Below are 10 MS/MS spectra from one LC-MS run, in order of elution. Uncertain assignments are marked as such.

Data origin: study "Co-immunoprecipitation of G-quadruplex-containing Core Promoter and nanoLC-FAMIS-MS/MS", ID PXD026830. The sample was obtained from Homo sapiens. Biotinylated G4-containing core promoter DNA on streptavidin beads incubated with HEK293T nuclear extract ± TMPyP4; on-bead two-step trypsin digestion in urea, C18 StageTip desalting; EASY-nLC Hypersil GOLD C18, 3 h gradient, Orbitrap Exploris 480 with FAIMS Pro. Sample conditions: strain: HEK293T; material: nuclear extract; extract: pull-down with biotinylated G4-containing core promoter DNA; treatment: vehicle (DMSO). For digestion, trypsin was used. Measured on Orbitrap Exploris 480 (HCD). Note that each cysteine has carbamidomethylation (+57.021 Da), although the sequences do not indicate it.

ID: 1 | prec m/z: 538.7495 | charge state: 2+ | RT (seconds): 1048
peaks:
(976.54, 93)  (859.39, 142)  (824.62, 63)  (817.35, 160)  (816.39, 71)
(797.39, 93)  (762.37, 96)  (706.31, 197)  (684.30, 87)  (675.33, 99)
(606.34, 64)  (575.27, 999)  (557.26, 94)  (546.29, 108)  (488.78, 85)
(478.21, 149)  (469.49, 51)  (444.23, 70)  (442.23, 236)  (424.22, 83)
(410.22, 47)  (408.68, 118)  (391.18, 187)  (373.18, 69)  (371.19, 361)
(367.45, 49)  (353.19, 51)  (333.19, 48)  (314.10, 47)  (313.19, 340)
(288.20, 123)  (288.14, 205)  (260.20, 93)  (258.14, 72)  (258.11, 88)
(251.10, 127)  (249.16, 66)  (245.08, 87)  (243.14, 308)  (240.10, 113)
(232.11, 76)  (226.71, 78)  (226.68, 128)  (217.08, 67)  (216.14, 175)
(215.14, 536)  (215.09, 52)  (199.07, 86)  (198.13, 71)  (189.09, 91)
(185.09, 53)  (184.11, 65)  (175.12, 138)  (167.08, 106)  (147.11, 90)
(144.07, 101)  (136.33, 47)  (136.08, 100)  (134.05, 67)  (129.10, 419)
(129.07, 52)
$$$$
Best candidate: LEQMPSKED
P(correct): 0.99
Also possible: none found
Interpreted peaks:
* 575.27 = y_5
* 215.14 = a_2
* 371.19 = b_3
* 313.19 = int(PSK)
* 243.14 = b_2
* 442.23 = int(PSKE)
* 288.14 = y_5^2
* 706.31 = y_6
* 391.18 = y_3
* 216.14 = int(SK)
* 817.35 = y_7-17
* 478.21 = y_4
* 408.68 = y_7-18^2
* 240.10 = int(EQ-18)
* 167.08 = int(PS-18)
* 557.26 = y_5-18
* 797.39 = b_7-17
* 258.11 = int(EQ)
* 245.08 = y_2-18
* 258.14 = int(KE)
* 198.13 = int(SK-18)
* 373.18 = y_3-18
* 134.05 = y_1
* 185.09 = int(PS)

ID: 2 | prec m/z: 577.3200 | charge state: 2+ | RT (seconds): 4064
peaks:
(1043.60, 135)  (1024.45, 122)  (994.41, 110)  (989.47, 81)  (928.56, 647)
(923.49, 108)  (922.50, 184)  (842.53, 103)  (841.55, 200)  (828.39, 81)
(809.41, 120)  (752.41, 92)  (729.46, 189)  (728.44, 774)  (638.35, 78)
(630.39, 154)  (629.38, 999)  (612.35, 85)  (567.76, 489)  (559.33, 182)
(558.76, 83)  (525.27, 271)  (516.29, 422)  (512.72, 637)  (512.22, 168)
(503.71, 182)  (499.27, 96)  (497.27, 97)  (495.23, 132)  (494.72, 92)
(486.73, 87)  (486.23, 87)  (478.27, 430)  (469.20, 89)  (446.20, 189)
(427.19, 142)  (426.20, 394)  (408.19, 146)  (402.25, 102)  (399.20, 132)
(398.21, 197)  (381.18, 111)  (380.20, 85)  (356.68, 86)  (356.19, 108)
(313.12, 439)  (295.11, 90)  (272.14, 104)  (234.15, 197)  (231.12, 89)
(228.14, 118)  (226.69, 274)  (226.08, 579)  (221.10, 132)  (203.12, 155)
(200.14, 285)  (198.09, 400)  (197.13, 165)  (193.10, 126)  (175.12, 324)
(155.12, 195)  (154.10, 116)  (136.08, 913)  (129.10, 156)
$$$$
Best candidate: QD(-18.01)SLVINLNR
P(correct): 0.85
Also possible: none found
Interpreted peaks:
* 629.38 = y_5
* 728.44 = y_6
* 928.56 = y_8
* 226.08 = b_2
* 313.12 = b_3
* 516.29 = y_4
* 198.09 = a_2
* 426.20 = b_4
* 175.12 = y_1
* 200.14 = int(IN-28)
* 525.27 = b_5
* 408.19 = b_4-18
* 228.14 = int(IN)
* 272.14 = y_2-17
* 402.25 = y_3
* 497.27 = a_5
* 499.27 = y_4-17
* 752.41 = b_7
* 295.11 = b_3-18
* 612.35 = y_5-17
* 638.35 = b_6

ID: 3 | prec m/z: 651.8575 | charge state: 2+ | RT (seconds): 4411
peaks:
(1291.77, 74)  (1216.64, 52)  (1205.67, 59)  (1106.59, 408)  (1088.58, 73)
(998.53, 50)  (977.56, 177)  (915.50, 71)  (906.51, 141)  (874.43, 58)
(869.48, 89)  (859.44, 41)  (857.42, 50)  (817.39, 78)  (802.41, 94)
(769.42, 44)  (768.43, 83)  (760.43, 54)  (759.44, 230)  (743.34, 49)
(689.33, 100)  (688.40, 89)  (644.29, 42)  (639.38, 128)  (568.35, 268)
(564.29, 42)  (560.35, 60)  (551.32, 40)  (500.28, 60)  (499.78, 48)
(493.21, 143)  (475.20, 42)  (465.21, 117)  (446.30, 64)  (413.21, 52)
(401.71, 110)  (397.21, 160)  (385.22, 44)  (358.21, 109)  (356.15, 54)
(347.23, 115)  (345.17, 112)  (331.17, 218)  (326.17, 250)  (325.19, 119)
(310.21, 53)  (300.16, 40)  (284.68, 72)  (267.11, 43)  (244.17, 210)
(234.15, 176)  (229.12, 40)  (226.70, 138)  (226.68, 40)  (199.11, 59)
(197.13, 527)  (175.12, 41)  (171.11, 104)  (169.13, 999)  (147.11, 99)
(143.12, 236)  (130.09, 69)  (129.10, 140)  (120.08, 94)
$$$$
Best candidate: PVEAFAQNVLSK
P(correct): 0.99
Also possible: none found
Interpreted peaks:
* 169.13 = a_2
* 197.13 = b_2
* 1106.59 = y_10
* 326.17 = b_3
* 759.44 = y_7
* 977.56 = y_9
* 234.15 = y_2
* 397.21 = b_4
* 906.51 = y_8
* 129.10 = y_1-18
* 347.23 = y_3
* 147.11 = y_1
* 120.08 = F immonium
* 688.40 = y_6
* 1088.58 = y_10-18
* 130.09 = y_1-17
* 446.30 = y_4
* 560.35 = y_5
* 1205.67 = y_11
* 413.21 = int(AQNV)
* 857.42 = b_8
* 229.12 = int(VE)
* 300.16 = int(VEA)

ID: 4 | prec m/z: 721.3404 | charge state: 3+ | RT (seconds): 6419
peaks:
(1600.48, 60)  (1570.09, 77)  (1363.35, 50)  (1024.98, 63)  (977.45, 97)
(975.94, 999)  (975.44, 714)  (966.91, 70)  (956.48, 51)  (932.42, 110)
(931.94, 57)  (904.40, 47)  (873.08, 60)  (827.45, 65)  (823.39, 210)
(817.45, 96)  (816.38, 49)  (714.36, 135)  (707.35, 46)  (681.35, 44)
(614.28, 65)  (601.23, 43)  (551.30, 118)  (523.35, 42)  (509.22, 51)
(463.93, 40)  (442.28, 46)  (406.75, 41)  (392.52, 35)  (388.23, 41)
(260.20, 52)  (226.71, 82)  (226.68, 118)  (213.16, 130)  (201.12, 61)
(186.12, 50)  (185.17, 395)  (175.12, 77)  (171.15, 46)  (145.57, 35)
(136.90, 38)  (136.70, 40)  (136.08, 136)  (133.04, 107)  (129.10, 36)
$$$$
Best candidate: IVSGCPLPEACELYYVNR, carrying a sodium ion in place of a proton (+21.982 Da) at an undetermined site
P(correct): 0.90
Also possible: none found
Interpreted peaks:
* 975.94 = y_16^2+i
* 975.44 = y_16^2
* 185.17 = a_2
* 823.39 = y_13^2
* 136.08 = Y immonium
* 714.36 = y_5
* 213.16 = b_2
* 551.30 = y_4
* 133.04 = C(cam) immonium
* 175.12 = y_1
* 966.91 = y_16-17^2
* 827.45 = y_6
* 1024.98 = y_17^2
* 956.48 = y_7
* 388.23 = y_3

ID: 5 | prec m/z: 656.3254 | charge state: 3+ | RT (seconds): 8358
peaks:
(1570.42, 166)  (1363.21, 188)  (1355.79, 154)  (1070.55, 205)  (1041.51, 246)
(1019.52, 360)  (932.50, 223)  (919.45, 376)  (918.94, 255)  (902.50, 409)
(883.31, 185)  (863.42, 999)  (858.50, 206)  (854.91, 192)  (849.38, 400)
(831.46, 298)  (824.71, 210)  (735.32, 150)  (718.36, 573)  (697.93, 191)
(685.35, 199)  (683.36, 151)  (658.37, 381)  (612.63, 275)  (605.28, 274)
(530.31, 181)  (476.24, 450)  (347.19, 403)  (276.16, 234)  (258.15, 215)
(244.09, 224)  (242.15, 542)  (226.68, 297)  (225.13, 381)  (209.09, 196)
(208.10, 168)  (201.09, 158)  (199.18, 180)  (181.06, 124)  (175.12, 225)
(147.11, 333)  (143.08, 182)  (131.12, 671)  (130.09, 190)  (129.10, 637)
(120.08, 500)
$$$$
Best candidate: LQNELDNVSTLLEEAEK with a sodium ion in place of a proton (+21.982 Da); the site is not settled
P(correct): 0.90
Also possible: none found
Interpreted peaks:
* 863.42 = y_15^2
* 129.10 = y_1-18
* 718.36 = y_6
* 242.15 = b_2
* 476.24 = y_4
* 347.19 = y_3
* 849.38 = b_7
* 225.13 = b_2-17
* 919.45 = y_16-17^2+i
* 1019.52 = y_9
* 147.11 = y_1
* 605.28 = y_5
* 918.94 = y_16-17^2
* 276.16 = y_2
* 932.50 = y_8
* 258.15 = y_2-18
* 854.91 = y_15-17^2
* 130.09 = y_1-17
* 201.09 = int(EA)

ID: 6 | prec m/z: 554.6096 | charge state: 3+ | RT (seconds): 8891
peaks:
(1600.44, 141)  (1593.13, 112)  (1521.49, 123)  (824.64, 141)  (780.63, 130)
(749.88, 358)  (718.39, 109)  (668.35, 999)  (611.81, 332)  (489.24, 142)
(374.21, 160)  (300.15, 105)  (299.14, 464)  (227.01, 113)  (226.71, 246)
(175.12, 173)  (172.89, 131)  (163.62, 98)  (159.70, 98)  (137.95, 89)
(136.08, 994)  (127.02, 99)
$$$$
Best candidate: YYLIQLLEDDAQR with a sodium ion in place of a proton (+21.982 Da); the site is not settled
P(correct): 0.90
Also possible: none found
Interpreted peaks:
* 668.35 = y_11^2
* 136.08 = Y immonium
* 299.14 = a_2
* 749.88 = y_12^2
* 611.81 = y_10^2
* 175.12 = y_1
* 374.21 = y_3
* 489.24 = y_4

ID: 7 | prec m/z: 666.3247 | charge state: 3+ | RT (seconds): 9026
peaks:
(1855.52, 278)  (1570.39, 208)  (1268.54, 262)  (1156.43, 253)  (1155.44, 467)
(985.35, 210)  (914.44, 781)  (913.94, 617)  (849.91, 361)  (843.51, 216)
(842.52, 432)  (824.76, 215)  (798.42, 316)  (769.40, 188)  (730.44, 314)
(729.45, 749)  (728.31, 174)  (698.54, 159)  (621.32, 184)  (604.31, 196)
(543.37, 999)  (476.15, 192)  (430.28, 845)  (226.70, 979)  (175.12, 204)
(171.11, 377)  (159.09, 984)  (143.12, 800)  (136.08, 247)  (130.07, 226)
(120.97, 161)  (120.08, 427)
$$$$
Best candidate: AVECCPTSVELWLALAR, carrying a sodium ion in place of a proton (+21.982 Da) at an undetermined site
P(correct): 0.40
Also possible: none found
Interpreted peaks:
* 543.37 = y_5
* 159.09 = W immonium
* 430.28 = y_4
* 143.12 = a_2
* 914.44 = y_15^2+i
* 729.45 = y_6
* 913.94 = y_15^2
* 1155.44 = b_10
* 842.52 = y_7
* 171.11 = b_2
* 1268.54 = b_11
* 175.12 = y_1
* 769.40 = y_13^2

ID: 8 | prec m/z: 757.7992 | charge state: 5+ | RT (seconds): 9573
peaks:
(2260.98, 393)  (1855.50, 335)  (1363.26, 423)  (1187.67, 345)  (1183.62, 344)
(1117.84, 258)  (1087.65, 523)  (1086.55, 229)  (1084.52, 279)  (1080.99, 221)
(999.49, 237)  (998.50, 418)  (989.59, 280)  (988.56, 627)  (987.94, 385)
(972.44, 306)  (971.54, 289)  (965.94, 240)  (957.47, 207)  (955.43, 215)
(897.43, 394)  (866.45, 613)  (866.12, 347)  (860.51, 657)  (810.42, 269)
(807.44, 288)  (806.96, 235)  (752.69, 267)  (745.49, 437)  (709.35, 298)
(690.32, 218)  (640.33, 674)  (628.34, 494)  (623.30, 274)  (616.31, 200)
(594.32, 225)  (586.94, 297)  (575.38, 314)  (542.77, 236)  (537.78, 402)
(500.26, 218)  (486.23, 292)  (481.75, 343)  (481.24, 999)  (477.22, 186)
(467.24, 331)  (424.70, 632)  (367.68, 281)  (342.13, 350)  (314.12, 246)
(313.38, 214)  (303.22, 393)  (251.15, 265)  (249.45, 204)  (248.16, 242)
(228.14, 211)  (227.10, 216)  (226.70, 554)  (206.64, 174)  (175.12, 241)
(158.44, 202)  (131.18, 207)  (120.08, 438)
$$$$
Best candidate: IHCSVHNIIIPEDFSIADKIQQILTSTGFSDKR at M+2
P(correct): 0.90
Also possible: none found
Interpreted peaks:
* 481.24 = b_8^2
* 424.70 = b_7^2
* 120.08 = F immonium
* 998.50 = y_9
* 537.78 = b_9^2
* 897.43 = y_8
* 303.22 = y_2
* 342.13 = int(PED)
* 866.12 = y_23^3
* 709.35 = y_6
* 367.68 = b_6^2
* 810.42 = y_7
* 251.15 = b_2
* 175.12 = y_1
* 1086.55 = b_19-18^2
* 594.32 = b_10^2

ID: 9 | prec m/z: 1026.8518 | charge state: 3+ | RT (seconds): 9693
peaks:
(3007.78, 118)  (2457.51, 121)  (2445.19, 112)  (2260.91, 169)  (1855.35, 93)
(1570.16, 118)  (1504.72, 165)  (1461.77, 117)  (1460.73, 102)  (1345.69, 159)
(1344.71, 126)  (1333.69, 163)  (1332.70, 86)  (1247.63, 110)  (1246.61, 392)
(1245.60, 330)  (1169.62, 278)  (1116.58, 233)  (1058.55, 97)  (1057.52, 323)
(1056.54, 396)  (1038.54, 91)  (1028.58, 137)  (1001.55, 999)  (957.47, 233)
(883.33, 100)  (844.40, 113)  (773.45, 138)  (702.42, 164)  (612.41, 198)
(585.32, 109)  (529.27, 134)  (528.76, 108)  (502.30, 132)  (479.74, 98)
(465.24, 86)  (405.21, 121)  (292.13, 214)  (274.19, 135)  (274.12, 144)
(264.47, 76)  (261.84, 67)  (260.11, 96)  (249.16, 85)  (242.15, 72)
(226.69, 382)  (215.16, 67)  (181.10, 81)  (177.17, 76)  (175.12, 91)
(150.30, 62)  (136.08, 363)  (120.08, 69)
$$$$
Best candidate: LFNHTACLVLYQLCVEDPMATVVEVR at M+1
P(correct): 0.99
Also possible: none found
Interpreted peaks:
* 1001.55 = y_9
* 1056.54 = b_9
* 1246.61 = y_11+i
* 136.08 = Y immonium
* 1245.60 = y_11
* 1169.62 = b_10
* 957.47 = b_8
* 1116.58 = y_10
* 292.13 = int(YQ)
* 1504.72 = y_13
* 702.42 = y_6
* 274.12 = int(CL)
* 773.45 = y_7
* 274.19 = y_2
* 529.27 = b_9^2+i
* 502.30 = y_4
* 1344.71 = y_12
* 405.21 = int(LYQ)
* 585.32 = b_10^2
* 528.76 = b_9^2
* 1460.73 = b_12
* 260.11 = int(CV)
* 1038.54 = b_9-18
* 175.12 = y_1
* 1332.70 = b_11
* 242.15 = int(QL)
* 120.08 = F immonium

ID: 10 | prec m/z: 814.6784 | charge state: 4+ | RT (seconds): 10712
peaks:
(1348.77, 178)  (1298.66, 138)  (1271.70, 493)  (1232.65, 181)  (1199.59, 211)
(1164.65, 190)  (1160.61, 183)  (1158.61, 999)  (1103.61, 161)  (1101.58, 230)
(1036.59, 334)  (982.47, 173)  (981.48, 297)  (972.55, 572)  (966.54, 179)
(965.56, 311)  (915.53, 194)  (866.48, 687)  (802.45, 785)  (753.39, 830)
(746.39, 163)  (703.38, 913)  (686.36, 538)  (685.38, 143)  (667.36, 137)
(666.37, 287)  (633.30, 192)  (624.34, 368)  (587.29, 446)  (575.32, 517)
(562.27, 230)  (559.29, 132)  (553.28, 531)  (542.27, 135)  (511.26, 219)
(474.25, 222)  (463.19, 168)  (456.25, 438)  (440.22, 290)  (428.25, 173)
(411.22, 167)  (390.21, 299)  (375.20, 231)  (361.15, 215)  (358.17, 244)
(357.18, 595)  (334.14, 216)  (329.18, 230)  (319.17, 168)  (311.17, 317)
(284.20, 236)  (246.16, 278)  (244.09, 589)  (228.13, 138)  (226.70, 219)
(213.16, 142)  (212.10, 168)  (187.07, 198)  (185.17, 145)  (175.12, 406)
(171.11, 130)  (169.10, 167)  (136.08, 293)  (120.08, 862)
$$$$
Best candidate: GGELVMVPNVEAILEDFAVLGEGLVQTVEAR at M+1
P(correct): 0.75
Also possible: GGELVMVPN(+0.98)VEAILEDFAVLGEGLVQTVEAR 0.20
Interpreted peaks, taking the likeliest candidate:
* 1158.61 = y_11
* 703.38 = y_6
* 120.08 = F immonium
* 802.45 = y_7
* 357.18 = b_4
* 244.09 = b_3
* 972.55 = y_9
* 686.36 = b_7
* 575.32 = y_5
* 1271.70 = y_12
* 587.29 = b_6
* 456.25 = b_5
* 175.12 = y_1
* 624.34 = int(PNVEAI)
* 311.17 = int(VPN)
* 440.22 = int(PNVE)
* 246.16 = y_2
* 284.20 = int(AVL)
* 375.20 = y_3
* 329.18 = a_4
* 1101.58 = y_10
* 511.26 = int(PNVEA)
* 334.14 = int(DFA)
* 187.07 = int(GE)
* 915.53 = y_8
* 428.25 = a_5
* 212.10 = int(PN)
* 185.17 = int(LV-28)
* 213.16 = int(LV)
* 228.13 = int(VQ)
* 559.29 = a_6
* 171.11 = int(AV)